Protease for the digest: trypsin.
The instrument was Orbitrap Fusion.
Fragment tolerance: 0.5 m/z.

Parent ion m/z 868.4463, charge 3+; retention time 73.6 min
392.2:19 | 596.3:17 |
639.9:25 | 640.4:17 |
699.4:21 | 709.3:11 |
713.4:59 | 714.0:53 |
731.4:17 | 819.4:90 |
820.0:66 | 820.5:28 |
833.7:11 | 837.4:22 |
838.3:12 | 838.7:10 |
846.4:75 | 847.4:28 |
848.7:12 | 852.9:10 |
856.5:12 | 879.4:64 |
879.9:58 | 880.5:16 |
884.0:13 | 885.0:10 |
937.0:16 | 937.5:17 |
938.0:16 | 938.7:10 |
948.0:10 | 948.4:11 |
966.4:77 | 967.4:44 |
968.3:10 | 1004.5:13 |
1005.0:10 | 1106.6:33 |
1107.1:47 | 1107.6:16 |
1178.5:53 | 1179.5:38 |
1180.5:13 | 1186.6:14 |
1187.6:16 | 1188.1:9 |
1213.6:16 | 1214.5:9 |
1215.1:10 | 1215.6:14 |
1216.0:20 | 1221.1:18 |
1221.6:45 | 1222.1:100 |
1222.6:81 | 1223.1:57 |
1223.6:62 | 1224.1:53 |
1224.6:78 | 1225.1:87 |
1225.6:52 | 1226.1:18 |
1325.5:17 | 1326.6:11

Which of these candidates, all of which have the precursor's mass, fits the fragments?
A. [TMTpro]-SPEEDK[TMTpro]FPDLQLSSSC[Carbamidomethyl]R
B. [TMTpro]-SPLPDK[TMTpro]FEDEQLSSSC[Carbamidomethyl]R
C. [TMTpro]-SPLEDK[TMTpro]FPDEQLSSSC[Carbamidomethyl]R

C

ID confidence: firm
Peak labels:
  819.4 b9^2
  966.4 y8
  846.4 b5
  879.4 y12^2
  713.4 b7^2 or b4-H2O
  1178.5 y10
  967.4 y8 13C
  1179.5 y10 13C
  1106.6 y16^2
  847.4 b5 13C
  639.9 b6^2
  837.4 y7
  392.2 b1
  731.4 b4
  596.3 y5
  1325.5 y11
  937.0 y13^2
  1215.6 b16^2
  884.0 b10^2
  1004.5 b12^2
  838.3 y7 13C
  1326.6 y11 13C
  709.3 y6
  948.0 b11^2